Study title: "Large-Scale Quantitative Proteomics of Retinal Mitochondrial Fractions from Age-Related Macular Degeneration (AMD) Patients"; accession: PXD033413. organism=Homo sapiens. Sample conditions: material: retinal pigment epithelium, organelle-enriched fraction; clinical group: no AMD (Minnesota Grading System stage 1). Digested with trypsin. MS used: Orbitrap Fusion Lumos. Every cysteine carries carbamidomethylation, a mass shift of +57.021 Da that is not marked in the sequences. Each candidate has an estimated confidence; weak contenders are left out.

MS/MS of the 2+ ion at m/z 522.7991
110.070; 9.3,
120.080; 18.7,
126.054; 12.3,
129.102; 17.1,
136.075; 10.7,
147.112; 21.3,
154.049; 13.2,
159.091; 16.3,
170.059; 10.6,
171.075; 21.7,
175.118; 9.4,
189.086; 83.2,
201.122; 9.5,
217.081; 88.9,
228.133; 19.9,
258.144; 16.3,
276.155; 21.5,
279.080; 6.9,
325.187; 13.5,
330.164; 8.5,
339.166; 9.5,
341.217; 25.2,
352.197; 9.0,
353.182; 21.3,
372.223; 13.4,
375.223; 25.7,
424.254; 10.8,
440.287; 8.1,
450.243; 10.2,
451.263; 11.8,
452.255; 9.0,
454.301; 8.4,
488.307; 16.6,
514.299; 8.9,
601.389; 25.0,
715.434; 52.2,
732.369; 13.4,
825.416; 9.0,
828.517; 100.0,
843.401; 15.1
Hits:
1. SELNLLVEK, probability 99%
Formula: C46H81N11O16
Monoisotopic mass: 1043.5863 Da
Precursor error: -2.5 ppm
Explained intensity: 65%
From protein: Microtubule-actin cross-linking factor 1, isoforms 1/2/3/4/5 (MACF1, Q9UPN3)
Location: 1133-1141
Species: Homo sapiens
Neutral mass: 1043.584 Da
Labelled peaks:
* 828.52 = y7
* 217.08 = b2
* 189.09 = a2
* 715.43 = y6
* 375.22 = y3
* 341.22 = internal-LNL
* 601.39 = y5
* 276.16 = y2
* 147.11 = y1
* 228.13 = internal-LN
* 129.10 = y1-H2O
* 488.31 = y4
* 258.14 = y2-H2O
* 330.16 = b3
* 454.30 = internal-LNLL
* 440.29 = internal-NLLV